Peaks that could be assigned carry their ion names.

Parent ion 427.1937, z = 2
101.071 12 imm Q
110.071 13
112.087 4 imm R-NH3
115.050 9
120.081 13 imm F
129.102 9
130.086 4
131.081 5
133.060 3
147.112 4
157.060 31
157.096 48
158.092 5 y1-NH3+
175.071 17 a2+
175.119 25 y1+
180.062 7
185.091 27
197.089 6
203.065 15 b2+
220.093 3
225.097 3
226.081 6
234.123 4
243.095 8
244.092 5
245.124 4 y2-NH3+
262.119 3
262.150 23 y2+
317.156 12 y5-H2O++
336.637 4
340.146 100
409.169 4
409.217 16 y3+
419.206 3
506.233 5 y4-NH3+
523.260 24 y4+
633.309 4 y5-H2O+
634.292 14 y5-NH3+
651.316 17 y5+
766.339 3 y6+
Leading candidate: SDQNFSR - 99%
Theoretical neutral mass: 852.3726 Da
Error: +0.3 ppm
Matched intensity: 41%
Bonds covered: 6 of 6
Residues whose order the peaks leave open: none

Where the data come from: Digestion protease: trypsin. Spectra from Q Exactive, fragmentation method HCD.